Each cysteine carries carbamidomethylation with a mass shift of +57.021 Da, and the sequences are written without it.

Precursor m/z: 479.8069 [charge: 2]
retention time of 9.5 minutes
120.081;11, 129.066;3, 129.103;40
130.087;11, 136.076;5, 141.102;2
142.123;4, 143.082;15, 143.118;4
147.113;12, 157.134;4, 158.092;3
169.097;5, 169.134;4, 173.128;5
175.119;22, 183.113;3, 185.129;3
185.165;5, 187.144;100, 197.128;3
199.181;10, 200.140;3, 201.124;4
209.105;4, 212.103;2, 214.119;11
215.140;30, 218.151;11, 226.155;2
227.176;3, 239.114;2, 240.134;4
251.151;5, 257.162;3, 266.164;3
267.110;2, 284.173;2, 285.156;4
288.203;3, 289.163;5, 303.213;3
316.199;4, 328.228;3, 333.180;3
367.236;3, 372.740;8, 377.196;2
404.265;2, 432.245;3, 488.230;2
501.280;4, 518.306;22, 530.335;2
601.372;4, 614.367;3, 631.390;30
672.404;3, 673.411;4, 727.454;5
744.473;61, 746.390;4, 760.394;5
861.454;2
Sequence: TILLNTKR
Posterior probability: 0.99
Next best: none
PTMs: none
Elemental formula: C42H79N13O12
Precursor error: +2.2 ppm
From protein: Ras GTPase-activating-like protein IQGAP1 (IQGAP1, P46940)
Protein positions: 1383-1390
Observed mass: 957.599 Da
What each peak is:
| m/z | ion |
|---|---|
| 158.092 | y1-NH3 |
| 175.119 | y1 |
| 187.144 | a2 |
| 197.128 | b2-H2O |
| 199.181 | internal IL-CO |
| 215.140 | b2 |
| 227.176 | internal IL |
| 303.213 | y2 |
| 316.199 | y5^2+ |
| 328.228 | b3 |
| 372.740 | y6^2+ |
| 404.265 | y3 |
| 501.280 | y4-NH3 |
| 518.306 | y4 |
| 614.367 | y5-NH3 |
| 631.390 | y5 |
| 727.454 | y6-NH3 |
| 744.473 | y6 |
Likely also present: AAAAAAALQAK, charge 2, m/z 478.78; its peaks: b2 143.082, y1 147.113, b3 214.119, y2 218.151, b4 285.156, y5 530.335, y6 601.372, y7 672.404

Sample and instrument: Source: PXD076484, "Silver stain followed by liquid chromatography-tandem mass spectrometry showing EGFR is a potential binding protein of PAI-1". Biological source: Homo sapiens. Recorded for this sample: strain: Panc-1; material: pancreatic ductal adenocarcinoma cells; treatment: pull-down with bait Flag-PAI-1; extract: anti-Flag immunoprecipitate. The digestion used trypsin. The measurements used Q Exactive Plus as the mass spectrometer and HCD for fragmentation.